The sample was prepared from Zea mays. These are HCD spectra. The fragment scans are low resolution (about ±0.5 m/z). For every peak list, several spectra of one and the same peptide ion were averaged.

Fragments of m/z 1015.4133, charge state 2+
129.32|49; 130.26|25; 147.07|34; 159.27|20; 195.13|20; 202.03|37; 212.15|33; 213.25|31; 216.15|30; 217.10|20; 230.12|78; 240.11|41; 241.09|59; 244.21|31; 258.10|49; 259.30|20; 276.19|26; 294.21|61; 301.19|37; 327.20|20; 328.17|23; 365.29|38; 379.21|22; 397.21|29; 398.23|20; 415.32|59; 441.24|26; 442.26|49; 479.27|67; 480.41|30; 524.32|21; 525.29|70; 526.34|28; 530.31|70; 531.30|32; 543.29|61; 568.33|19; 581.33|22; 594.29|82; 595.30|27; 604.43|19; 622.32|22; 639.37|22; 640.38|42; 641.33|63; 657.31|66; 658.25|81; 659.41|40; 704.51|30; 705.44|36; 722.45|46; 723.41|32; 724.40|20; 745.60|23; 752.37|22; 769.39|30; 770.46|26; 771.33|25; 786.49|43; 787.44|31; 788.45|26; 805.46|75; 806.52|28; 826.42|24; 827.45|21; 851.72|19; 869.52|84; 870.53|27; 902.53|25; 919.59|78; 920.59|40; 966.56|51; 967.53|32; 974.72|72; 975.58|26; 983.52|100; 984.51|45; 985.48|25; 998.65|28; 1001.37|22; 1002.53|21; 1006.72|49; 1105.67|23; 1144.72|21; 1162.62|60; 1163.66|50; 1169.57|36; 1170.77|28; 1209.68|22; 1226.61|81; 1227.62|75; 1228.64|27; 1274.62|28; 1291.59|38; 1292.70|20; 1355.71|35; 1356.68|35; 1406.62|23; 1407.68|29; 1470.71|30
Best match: QESNTDEGWNFQDNAM(+15.99)K
P(correct): 99%
Next best: n/a
Mods: oxidation on M16
Formula: C83H120N24O34S
Calculated monoisotopic mass: 2028.8119 Da
Explained intensity: 42%
Stretches of unproven order: Q1-E2, S3-N4
Interpreted peaks:
147.07  y1
294.21  y2
365.29  y3
479.27  y4
594.29  y5
722.45  y6
869.52  y7
983.52  y8
1169.57  y9
1226.61  y10
1355.71  y11
1470.71  y12
786.49  y13^2
258.10  b2
276.19  y2-H2O
240.11  b2-H2O
327.20  b3-H2O
328.17  b3-NH3
441.24  b4-H2O
442.26  b4-NH3
543.29  b5-NH3
657.31  b6-H2O
658.25  b6-NH3
230.12  a2
1006.72  parent-H2O^2
159.27  imm W
480.41  y4+i
595.30  y5+i
659.41  b6-NH3+i
870.53  y7+i
984.51  y8+i
1227.62  y10+i
1356.68  y11+i